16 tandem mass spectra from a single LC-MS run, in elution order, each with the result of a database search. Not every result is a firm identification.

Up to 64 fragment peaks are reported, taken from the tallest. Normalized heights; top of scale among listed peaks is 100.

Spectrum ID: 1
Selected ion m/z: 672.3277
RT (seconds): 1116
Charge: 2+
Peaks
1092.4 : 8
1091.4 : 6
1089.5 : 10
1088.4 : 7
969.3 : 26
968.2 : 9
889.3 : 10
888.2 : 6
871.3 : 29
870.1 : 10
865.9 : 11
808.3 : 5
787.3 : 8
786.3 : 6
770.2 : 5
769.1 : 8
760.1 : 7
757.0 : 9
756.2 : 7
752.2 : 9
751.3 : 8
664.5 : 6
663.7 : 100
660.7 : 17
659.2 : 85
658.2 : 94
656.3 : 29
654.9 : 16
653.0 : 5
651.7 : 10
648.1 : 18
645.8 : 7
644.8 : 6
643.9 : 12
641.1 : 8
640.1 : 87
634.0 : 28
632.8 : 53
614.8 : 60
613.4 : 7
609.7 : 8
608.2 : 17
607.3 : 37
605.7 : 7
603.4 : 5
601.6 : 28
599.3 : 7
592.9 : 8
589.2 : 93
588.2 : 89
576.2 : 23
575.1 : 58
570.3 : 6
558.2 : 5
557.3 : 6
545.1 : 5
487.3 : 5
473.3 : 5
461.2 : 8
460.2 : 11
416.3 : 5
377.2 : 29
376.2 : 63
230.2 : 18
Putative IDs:
1) [+229.1629]-TEDT[+79.9663]PDK[+229.1629] 40%
Peak identities:
  376.2 y_1
  588.2 y_3
  769.1 y_4
  460.2 b_2
  575.1 b_3
  756.2 b_4
  968.2 b_6
  473.3 y_2-H2O
  570.3 y_3-H2O
  751.3 y_4-H2O
  752.2 y_4-NH3
  786.3 y_5-H3PO4
  557.3 b_3-H2O
  658.2 b_4-H3PO4
  870.1 b_6-H3PO4
  663.7 prec-H2O^2
  576.2 b_3 isotope

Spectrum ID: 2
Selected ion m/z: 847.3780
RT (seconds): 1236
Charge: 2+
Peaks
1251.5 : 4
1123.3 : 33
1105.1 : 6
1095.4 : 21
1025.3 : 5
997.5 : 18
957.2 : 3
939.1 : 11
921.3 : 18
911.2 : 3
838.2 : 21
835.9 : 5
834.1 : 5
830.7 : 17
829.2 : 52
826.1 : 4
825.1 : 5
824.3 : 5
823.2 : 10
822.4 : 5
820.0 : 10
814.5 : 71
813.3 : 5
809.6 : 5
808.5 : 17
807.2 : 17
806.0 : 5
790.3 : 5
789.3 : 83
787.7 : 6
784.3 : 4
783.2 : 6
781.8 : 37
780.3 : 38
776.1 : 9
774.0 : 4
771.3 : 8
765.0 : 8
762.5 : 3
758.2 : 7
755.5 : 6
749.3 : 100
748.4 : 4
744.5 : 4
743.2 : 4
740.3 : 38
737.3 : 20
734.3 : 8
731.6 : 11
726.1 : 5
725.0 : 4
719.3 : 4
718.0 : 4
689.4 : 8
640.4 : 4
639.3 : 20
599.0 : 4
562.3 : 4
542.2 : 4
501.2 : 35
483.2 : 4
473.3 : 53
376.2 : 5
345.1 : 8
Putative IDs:
1) [+229.1629]-DSS[+79.9663]PSSSPS[+79.9663]PK[+229.1629] 80%
2) [+229.1629]-DS[+79.9663]SPSSSPS[+79.9663]PK[+229.1629] 15%
The peaks do not settle the modification site.
Peak identities for the first candidate:
  376.2 y_1
  473.3 y_2
  737.3 y_4
  1095.4 y_8
  345.1 b_1
  783.2 b_5
  957.2 b_7
  542.2 y_3-H3PO4
  639.3 y_4-H3PO4
  719.3 y_4-H2O
  807.2 y_5-NH3
  813.3 y_6-H3PO4
  997.5 y_8-H3PO4
  1251.5 y_10-H3PO4
  501.2 b_3-H3PO4
  939.1 b_7-H2O
  1123.3 b_9-H3PO4
  838.2 prec-H2O^2

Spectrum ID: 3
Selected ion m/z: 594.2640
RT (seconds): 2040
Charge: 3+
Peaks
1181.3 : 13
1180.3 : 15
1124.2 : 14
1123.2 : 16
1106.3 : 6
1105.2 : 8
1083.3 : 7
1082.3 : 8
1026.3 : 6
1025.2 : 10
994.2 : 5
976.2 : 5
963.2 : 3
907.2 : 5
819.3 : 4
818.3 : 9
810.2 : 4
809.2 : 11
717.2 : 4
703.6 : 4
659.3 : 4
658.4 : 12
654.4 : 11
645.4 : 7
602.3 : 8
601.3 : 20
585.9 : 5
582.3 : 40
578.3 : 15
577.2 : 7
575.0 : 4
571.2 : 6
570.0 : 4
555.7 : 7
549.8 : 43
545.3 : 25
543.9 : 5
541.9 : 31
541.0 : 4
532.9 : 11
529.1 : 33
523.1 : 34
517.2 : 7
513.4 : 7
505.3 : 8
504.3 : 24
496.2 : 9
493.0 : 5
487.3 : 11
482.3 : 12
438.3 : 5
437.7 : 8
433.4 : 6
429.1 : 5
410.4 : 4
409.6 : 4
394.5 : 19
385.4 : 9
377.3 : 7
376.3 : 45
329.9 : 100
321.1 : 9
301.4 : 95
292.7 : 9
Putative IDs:
1) [+229.1629]-VS[+79.9663]DS[+79.9663]ESEGPQK[+229.1629] 98%
Monoisotopic mass: 1779.7735 Da
Peak identities:
  376.3 y_1
  504.3 y_2
  601.3 y_3
  658.4 y_4
  329.9 y_4^2
  394.5 y_5^2
  437.7 y_6^2
  585.9 y_8^2
  496.2 b_2
  907.2 b_5
  994.2 b_6
  1180.3 b_8
  487.3 y_2-NH3
  385.4 y_5-H2O^2
  976.2 b_6-H2O
  541.9 b_8-H3PO4^2
  654.4 b_10-H3PO4^2
  301.4 y_3^2 or a_1
  377.3 y_1 isotope
  505.3 y_2 isotope
  602.3 y_3 isotope
  659.3 y_4 isotope
  1181.3 b_8 isotope

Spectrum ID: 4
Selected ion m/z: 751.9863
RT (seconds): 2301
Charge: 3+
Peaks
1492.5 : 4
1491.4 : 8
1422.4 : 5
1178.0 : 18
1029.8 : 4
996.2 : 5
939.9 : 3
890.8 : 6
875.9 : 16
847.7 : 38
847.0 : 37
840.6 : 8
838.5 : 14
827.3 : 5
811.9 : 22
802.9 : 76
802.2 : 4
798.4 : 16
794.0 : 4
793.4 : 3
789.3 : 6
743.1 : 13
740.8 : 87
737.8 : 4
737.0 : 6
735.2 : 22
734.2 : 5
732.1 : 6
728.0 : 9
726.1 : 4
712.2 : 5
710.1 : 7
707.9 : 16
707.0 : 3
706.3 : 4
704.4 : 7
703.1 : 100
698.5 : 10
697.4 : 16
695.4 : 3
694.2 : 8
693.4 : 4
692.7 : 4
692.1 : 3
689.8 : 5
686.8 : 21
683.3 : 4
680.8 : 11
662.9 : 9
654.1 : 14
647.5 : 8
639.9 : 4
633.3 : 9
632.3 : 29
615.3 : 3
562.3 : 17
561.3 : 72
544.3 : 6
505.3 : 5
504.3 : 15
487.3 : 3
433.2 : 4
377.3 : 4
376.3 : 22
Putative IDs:
1) [+42.0106]-AS[+79.9663]GTAS[+79.9663]RSEDEESLAGQK[+229.1629] 35%
2) [+42.0106]-AS[+79.9663]GT[+79.9663]ASRSEDEESLAGQK[+229.1629] 25%
3) [+42.0106]-ASGT[+79.9663]AS[+79.9663]RSEDEESLAGQK[+229.1629] 15%
4) [+42.0106]-AS[+79.9663]GTASRS[+79.9663]EDEESLAGQK[+229.1629] 10%
The peaks do not settle the modification site.
Peak identities for the first candidate:
  376.3 y_1
  504.3 y_2
  561.3 y_3
  632.3 y_4
  789.3 y_12^2
  647.5 b_11^2
  1422.4 b_12
  811.9 b_14^2
  847.7 b_15^2
  875.9 b_16^2
  939.9 b_17^2
  487.3 y_2-NH3
  544.3 y_3-NH3
  615.3 y_4-NH3
  735.2 b_7-H3PO4
  662.9 b_12-H3PO4^2
  1491.4 b_13-H2O
  706.3 b_13-H3PO4^2
  802.9 b_14-H2O^2
  798.4 b_15-H3PO4^2
  838.5 b_15-H2O^2
  827.3 b_16-H3PO4^2
  890.8 b_17-H3PO4^2
  377.3 y_1 isotope
  505.3 y_2 isotope
  562.3 y_3 isotope
  633.3 y_4 isotope
  1492.5 b_13-H2O isotope

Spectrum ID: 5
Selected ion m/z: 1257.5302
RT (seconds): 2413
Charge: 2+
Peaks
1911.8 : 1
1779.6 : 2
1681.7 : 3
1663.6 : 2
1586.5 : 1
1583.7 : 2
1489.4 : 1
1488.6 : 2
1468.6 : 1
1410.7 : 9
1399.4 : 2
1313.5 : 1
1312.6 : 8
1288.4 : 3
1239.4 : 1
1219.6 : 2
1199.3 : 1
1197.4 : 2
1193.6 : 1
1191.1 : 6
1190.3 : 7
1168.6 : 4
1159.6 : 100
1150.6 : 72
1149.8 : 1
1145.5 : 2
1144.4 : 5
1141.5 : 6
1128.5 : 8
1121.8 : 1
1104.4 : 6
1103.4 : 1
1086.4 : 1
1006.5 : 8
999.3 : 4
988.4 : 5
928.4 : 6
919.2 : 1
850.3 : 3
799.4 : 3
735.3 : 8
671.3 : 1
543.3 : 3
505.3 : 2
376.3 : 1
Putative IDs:
1) [+229.1629]-ALEQQEAES[+79.9663]DSS[+79.9663]DTEEK[+229.1629] 85%
2) [+229.1629]-ALEQQEAES[+79.9663]DS[+79.9663]SDTEEK[+229.1629] 10%
The peaks do not settle the modification site.
Monoisotopic mass: 2513.0501 Da
Peak identities for the first candidate:
  376.3 y_1
  505.3 y_2
  735.3 y_4
  850.3 y_5
  1104.4 y_7
  543.3 b_3
  671.3 b_4
  799.4 b_5
  928.4 b_6
  1128.5 b_8
  1410.7 b_10
  1779.6 b_13
  1006.5 y_7-H3PO4
  1288.4 y_9-H3PO4
  1488.6 y_11-H3PO4
  1197.4 b_9-H3PO4
  1312.6 b_10-H3PO4
  1681.7 b_13-H3PO4
  1911.8 b_15-H3PO4
  1313.5 b_10-H3PO4 isotope
  1489.4 y_11-H3PO4 isotope

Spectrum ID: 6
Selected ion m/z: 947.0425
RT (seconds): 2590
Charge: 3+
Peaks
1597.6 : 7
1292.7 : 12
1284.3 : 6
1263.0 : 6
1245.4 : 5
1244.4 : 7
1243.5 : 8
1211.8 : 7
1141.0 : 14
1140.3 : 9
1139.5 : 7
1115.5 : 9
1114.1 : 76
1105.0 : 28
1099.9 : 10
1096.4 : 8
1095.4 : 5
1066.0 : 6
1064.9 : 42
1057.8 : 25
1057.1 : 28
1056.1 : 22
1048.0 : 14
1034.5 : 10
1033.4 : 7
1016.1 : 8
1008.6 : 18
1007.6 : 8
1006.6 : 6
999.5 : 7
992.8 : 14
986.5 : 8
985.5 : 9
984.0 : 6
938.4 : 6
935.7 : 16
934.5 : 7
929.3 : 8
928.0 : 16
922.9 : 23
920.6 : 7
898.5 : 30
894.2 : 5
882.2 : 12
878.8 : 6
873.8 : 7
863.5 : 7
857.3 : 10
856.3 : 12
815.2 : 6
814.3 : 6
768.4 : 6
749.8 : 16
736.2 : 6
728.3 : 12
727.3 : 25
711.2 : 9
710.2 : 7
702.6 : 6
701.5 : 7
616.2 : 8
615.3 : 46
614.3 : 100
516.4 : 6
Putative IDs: no reliable match

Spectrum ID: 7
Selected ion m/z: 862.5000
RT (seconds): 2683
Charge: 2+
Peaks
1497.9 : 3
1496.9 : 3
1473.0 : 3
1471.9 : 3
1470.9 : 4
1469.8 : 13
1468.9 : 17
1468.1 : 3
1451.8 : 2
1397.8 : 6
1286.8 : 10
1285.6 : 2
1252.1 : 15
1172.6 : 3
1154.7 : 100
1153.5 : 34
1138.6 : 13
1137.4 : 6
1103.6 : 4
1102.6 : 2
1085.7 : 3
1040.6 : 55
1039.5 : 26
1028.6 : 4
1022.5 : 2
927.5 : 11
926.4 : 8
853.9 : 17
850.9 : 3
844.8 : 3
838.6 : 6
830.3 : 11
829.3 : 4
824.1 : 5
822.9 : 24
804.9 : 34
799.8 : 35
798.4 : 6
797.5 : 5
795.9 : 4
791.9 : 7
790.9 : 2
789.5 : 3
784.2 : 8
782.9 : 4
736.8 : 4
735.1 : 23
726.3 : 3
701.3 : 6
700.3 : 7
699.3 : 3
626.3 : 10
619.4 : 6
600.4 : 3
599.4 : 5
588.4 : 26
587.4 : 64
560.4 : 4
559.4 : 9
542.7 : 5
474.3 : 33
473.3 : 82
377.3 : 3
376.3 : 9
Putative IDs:
1) [+229.1629]-K[+229.1629]PIETGS[+79.9663]PK[+229.1629] 75%
2) [+229.1629]-K[+229.1629]PIET[+79.9663]GSPK[+229.1629] 25%
The peaks do not settle the modification site.
Peak identities for the first candidate:
  376.3 y_1
  473.3 y_2
  798.4 y_5
  927.5 y_6
  1040.6 y_7
  587.4 b_1
  797.5 b_3
  599.4 y_4-H3PO4
  700.3 y_5-H3PO4
  1022.5 y_7-H2O
  1039.5 y_8-H3PO4
  559.4 a_1
  626.3 b_7^2 or b_8-H3PO4^2
  377.3 y_1 isotope
  474.3 y_2 isotope
  588.4 b_1 isotope

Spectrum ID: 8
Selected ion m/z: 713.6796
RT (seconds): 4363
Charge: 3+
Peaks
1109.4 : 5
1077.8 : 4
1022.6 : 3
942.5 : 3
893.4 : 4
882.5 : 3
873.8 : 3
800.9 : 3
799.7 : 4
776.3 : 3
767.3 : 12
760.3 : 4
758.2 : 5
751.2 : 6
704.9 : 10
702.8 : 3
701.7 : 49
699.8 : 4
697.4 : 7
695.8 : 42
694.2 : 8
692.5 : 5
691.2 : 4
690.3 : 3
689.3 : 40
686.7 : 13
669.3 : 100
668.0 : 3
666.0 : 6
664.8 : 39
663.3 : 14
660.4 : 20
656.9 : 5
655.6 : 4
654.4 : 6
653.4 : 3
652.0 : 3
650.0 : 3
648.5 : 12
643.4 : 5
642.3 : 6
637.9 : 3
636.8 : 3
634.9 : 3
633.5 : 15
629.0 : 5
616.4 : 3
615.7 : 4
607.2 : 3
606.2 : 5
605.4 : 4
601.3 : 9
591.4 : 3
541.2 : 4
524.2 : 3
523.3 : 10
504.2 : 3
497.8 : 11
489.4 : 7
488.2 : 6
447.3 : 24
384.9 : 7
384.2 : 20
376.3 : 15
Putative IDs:
1) [+229.1629]-VQMTSPSSTGS[+79.9663]PM[+15.9949]FK[+229.1629] 75%
2) [+229.1629]-VQMTSPSST[+79.9663]GSPM[+15.9949]FK[+229.1629] 10%
3) [+229.1629]-VQMTS[+79.9663]PSSTGSPM[+15.9949]FK[+229.1629] 10%
The peaks do not settle the modification site.
Peak identities for the first candidate:
  376.3 y_1
  523.3 y_2
  767.3 y_4
  384.2 y_4^2
  689.3 b_4
  893.4 y_6-H3PO4
  447.3 y_6-H3PO4^2
  497.8 y_7-H3PO4^2
  637.9 b_11-H3PO4^2
  633.5 y_10-H3PO4^2 or y_9^2
  686.7 b_11^2 or b_12-H3PO4^2
  690.3 b_4 isotope

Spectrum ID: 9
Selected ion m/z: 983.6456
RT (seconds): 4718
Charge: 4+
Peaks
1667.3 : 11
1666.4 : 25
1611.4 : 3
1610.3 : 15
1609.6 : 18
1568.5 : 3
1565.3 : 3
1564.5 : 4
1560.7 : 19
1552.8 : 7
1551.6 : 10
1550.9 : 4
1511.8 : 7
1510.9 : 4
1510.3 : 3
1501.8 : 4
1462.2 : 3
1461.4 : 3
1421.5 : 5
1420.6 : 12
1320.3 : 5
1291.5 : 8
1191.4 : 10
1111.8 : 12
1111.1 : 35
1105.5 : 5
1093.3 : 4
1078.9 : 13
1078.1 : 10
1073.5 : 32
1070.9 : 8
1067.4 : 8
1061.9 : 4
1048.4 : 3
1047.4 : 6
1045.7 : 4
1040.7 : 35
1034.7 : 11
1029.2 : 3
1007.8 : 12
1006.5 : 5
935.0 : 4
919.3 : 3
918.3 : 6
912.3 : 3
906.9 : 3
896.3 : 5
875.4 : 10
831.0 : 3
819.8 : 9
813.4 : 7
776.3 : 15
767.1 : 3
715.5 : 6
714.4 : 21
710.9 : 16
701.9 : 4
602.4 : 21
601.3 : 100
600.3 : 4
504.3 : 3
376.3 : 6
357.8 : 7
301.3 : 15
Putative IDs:
1) [+229.1629]-EVEEDSEDEEMSEDEEDDS[+79.9663]S[+79.9663]GEEVVIPQK[+229.1629] 70%
2) [+229.1629]-EVEEDSEDEEMS[+79.9663]EDEEDDS[+79.9663]SGEEVVIPQK[+229.1629] 10%
3) [+229.1629]-EVEEDSEDEEMS[+79.9663]EDEEDDSS[+79.9663]GEEVVIPQK[+229.1629] 10%
The peaks do not settle the modification site.
Peak identities for the first candidate:
  376.3 y_1
  504.3 y_2
  601.3 y_3
  301.3 y_3^2
  714.4 y_4
  357.8 y_4^2
  896.3 y_13^2
  1191.4 y_18^2
  918.3 b_6
  1047.4 b_7
  1291.5 b_9
  1420.6 b_10
  710.9 b_10^2
  776.3 b_11^2
  819.8 b_12^2
  1006.5 b_15^2
  1070.9 b_16^2
  1609.6 b_25^2
  1666.4 b_26^2
  1061.9 b_16-H2O^2
  1461.4 b_23-H3PO4^2
  1560.7 b_25-H3PO4^2
  602.4 y_3 isotope
  715.5 y_4 isotope
  919.3 b_6 isotope
  1048.4 b_7 isotope
  1421.5 b_10 isotope

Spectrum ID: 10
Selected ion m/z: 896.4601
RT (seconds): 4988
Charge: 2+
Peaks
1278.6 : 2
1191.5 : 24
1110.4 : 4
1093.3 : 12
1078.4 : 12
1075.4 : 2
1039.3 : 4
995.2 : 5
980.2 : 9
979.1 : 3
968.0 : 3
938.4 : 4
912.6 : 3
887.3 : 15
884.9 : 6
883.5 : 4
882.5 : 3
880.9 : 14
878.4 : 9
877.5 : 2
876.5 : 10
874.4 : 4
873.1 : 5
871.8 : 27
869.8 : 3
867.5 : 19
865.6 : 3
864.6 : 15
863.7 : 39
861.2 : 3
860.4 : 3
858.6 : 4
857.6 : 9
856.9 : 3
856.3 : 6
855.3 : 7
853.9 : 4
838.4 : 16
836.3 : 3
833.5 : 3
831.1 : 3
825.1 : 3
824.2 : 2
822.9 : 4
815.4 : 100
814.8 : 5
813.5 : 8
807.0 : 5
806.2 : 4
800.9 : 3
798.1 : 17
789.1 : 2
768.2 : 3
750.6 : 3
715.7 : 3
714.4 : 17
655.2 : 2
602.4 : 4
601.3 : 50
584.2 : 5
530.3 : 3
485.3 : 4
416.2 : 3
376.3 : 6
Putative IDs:
1) [+229.1629]-SVS[+79.9663]VATGLNM[+15.9949]MK[+229.1629] 55%
2) [+229.1629]-SVS[+79.9663]VATGLNMM[+15.9949]K[+229.1629] 30%
The peaks do not settle the modification site.
Peak identities for the first candidate:
  376.3 y_1
  938.4 y_6
  416.2 b_2
  863.7 y_5-H2O
  1278.6 y_10-H3PO4
  485.3 b_3-H3PO4
  584.2 b_4-H3PO4
  655.2 b_5-H3PO4
  836.3 b_6-H2O
  813.5 b_7-H3PO4
  883.5 a_7
  887.3 prec-H2O^2
  864.6 y_5-H2O isotope

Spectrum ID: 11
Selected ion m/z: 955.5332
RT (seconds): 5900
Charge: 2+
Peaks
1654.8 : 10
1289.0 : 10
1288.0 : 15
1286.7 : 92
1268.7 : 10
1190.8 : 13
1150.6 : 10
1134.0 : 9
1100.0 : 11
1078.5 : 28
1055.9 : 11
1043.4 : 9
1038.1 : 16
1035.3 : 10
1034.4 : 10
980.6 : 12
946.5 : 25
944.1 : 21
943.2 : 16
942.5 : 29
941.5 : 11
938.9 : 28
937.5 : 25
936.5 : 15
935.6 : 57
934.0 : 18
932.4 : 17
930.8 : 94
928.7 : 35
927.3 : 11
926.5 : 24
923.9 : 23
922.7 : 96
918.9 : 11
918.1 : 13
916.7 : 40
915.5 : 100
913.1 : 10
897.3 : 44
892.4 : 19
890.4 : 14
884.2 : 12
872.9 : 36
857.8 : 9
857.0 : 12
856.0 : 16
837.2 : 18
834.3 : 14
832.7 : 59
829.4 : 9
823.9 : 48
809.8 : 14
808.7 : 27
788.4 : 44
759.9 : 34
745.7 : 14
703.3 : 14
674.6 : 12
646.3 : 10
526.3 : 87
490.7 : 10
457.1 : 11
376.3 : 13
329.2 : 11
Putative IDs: no confident match

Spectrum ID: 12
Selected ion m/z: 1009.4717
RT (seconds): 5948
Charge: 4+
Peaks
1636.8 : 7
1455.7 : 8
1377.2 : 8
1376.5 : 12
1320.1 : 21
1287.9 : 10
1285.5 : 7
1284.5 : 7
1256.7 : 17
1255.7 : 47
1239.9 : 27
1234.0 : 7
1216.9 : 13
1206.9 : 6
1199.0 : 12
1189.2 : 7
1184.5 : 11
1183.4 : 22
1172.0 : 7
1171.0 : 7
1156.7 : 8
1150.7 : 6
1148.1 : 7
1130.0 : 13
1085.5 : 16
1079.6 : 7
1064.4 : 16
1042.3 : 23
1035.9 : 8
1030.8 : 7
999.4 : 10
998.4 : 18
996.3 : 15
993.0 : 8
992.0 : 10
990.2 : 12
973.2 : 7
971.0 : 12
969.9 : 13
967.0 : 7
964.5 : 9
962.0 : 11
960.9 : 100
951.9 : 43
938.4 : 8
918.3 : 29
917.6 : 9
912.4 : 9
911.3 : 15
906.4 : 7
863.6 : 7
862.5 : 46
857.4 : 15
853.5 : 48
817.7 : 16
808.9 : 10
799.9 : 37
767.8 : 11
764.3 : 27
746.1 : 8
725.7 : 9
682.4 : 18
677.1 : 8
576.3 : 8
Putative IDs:
1) [+229.1629]-STST[+79.9663]PNVHMVSTTAPM[+15.9949]DSNLIQLTGQSFSTDAAGSR 50%
2) [+229.1629]-STS[+79.9663]TPNVHMVSTTAPM[+15.9949]DSNLIQLTGQSFSTDAAGSR 20%
3) [+229.1629]-S[+79.9663]TSTPNVHMVSTTAPM[+15.9949]DSNLIQLTGQSFSTDAAGSR 10%
4) [+229.1629]-ST[+79.9663]STPNVHMVSTTAPM[+15.9949]DSNLIQLTGQSFSTDAAGSR 10%
The peaks do not settle the modification site.
Peak identities for the first candidate:
  576.3 y_6
  764.3 y_8
  911.3 y_9
  998.4 y_10
  1183.4 y_12
  1284.5 y_13
  1156.7 y_22^2
  996.3 b_7
  682.4 b_10^2
  862.5 b_14^2
  1085.5 b_18^2
  1199.0 b_20^2
  1255.7 b_21^2
  1376.5 b_23^2
  677.1 b_11-H3PO4^2 or y_7
  912.4 y_9 isotope
  999.4 y_10 isotope
  1184.5 y_12 isotope
  1285.5 y_13 isotope

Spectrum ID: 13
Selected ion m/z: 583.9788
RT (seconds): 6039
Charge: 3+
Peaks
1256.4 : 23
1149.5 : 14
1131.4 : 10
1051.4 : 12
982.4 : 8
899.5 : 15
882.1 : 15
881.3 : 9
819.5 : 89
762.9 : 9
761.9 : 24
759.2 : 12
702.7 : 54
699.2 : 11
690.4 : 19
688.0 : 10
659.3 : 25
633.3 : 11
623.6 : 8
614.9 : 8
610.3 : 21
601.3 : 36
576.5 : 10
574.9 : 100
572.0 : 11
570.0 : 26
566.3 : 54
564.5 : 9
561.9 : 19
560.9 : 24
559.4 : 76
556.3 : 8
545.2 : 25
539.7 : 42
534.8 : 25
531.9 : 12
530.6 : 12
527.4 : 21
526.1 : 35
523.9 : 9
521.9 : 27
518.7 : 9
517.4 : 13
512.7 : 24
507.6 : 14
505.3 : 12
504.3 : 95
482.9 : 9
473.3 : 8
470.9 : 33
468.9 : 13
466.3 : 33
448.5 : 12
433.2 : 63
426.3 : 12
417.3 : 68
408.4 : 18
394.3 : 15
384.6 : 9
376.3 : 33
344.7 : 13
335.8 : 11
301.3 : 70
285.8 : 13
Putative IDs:
1) [+229.1629]-FLSLEYS[+79.9663]PAGK[+229.1629] 90%
2) [+229.1629]-FLS[+79.9663]LEYSPAGK[+229.1629] 10%
The peaks do not settle the modification site.
Monoisotopic mass: 1748.9156 Da
Peak identities for the first candidate:
  376.3 y_1
  433.2 y_2
  504.3 y_3
  601.3 y_4
  301.3 y_4^2
  384.6 y_5^2
  466.3 y_6^2
  530.6 y_7^2
  690.4 b_4
  819.5 b_5
  982.4 b_6
  1149.5 b_7
  659.3 b_9^2
  688.0 b_10^2
  335.8 y_5-H3PO4^2
  417.3 y_6-H3PO4^2
  521.9 y_7-H2O^2
  559.4 b_3-H2O
  482.9 b_6-H2O^2
  526.1 b_7-H3PO4^2
  566.3 b_7-H2O^2
  574.9 b_8-H3PO4^2
  614.9 b_8-H2O^2
  610.3 b_9-H3PO4^2
  505.3 y_3 isotope

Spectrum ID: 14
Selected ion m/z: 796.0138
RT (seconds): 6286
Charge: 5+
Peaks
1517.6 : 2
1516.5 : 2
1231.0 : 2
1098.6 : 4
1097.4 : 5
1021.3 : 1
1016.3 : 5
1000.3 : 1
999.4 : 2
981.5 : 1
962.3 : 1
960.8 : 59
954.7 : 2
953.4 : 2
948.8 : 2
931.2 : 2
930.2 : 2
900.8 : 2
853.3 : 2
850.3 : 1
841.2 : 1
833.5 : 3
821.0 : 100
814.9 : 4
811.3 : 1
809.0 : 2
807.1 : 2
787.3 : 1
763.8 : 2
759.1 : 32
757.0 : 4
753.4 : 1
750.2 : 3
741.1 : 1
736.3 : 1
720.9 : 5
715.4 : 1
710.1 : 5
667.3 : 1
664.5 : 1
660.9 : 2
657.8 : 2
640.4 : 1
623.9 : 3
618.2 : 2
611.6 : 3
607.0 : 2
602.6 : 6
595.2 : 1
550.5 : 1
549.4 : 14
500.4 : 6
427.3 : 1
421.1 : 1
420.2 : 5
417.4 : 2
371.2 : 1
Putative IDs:
1) [+229.1629]-TVPLFPHPPVPSLSTSESK[+229.1629]PPPQPS[+79.9663]PPTS[+79.9663]PVR 80%
2) [+229.1629]-TVPLFPHPPVPSLSTSESK[+229.1629]PPPQPS[+79.9663]PPT[+79.9663]SPVR 10%
The peaks do not settle the modification site.
Peak identities for the first candidate:
  833.5 y_7
  417.4 y_7^2
  1097.4 y_9
  549.4 y_9^2
  759.1 y_13^2
  657.8 b_10^2
  900.8 b_15^2
  821.0 b_19^3
  960.8 b_23^3
  999.4 y_9-H3PO4
  500.4 y_9-H3PO4^2

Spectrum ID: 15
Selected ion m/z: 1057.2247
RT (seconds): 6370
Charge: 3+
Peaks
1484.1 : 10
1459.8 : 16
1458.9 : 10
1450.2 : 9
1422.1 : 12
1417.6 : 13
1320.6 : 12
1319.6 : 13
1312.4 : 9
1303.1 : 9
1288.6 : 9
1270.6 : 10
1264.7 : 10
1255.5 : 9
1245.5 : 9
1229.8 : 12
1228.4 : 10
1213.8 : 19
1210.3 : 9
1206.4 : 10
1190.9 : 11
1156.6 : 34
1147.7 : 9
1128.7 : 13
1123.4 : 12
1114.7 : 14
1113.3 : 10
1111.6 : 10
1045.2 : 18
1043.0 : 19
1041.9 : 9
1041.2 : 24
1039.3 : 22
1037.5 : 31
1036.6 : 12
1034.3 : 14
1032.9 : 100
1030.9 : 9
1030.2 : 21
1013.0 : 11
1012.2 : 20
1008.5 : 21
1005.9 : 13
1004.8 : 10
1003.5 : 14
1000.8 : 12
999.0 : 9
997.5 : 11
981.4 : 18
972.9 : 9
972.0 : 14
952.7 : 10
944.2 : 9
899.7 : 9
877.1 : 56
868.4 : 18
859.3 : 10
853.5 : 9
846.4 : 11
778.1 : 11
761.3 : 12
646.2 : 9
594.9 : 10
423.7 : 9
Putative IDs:
1) [+229.1629]-GYLT[+79.9663]DLNSMIPTHGGDINDIK[+229.1629]K[+229.1629] 95%
Monoisotopic mass: 3168.6499 Da
Peak identities:
  846.4 y_3
  423.7 y_3^2
  594.9 y_6^2
  1156.6 y_17^2
  1213.8 y_18^2
  859.3 b_5
  646.2 b_4-H3PO4
  761.3 b_5-H3PO4
  1206.4 b_9-H3PO4
  1319.6 b_10-H3PO4
  1113.3 b_19-H3PO4^2
  877.1 y_12^2 or b_13^2
  999.0 y_14^2 or b_17-H3PO4^2
  1417.6 y_9 or b_10
  1320.6 b_10-H3PO4 isotope

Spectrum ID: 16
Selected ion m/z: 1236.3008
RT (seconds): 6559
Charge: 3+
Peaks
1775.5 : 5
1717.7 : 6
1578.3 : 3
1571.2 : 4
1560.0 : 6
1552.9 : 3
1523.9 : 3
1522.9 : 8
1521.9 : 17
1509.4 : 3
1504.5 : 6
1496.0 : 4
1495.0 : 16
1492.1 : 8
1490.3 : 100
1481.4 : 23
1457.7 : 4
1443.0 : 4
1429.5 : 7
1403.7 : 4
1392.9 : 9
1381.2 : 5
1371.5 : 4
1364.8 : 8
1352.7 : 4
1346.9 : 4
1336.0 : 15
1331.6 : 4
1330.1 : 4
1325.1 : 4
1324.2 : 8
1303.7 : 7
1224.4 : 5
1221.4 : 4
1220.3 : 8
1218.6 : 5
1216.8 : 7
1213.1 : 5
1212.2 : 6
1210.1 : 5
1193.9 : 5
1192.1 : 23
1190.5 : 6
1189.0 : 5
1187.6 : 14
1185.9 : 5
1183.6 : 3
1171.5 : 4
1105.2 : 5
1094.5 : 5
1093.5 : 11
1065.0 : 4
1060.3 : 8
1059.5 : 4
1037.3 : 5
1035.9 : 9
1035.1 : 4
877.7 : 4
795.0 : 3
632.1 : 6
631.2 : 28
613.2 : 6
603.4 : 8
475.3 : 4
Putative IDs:
1) [+229.1629]-TGSSS[+79.9663]PPGGPPK[+229.1629]PGSQLDSMLGSLQSDLNK[+229.1629] 70%
2) [+229.1629]-TGSS[+79.9663]SPPGGPPK[+229.1629]PGSQLDSMLGSLQSDLNK[+229.1629] 15%
The peaks do not settle the modification site.
Peak identities for the first candidate:
  603.4 y_3
  1190.5 y_9
  1303.7 y_10
  1521.9 y_12
  1060.3 y_18^2
  1336.0 y_21^2
  1392.9 y_23^2
  475.3 b_3
  1037.3 b_9
  1035.9 b_17^2
  1093.5 b_18^2
  1495.0 b_26^2
  1552.9 b_27^2
  631.2 b_5-H3PO4
  1210.1 b_21-H3PO4^2
  632.1 b_5-H3PO4 isotope
  1522.9 y_12 isotope

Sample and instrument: Sampled organism(s): Homo sapiens. The study examines how short (3 h) amino acid withdrawal remodels the phosphoproteome of cytosolic and nuclear fractions of HEK293T cells. Fractionated samples from fed and starved cells were combined by TMT labelling, enriched for phosphopeptides and split into high-pH fractions. Experimental condition: strain: HEK293T; material: cells; extract: phosphopeptide enrichment (Fe-NTA); fraction: 1. Cleaved with trypsin. Acquisition: CID on Orbitrap Fusion Lumos. The fragment scans are low resolution (about ±0.5 m/z).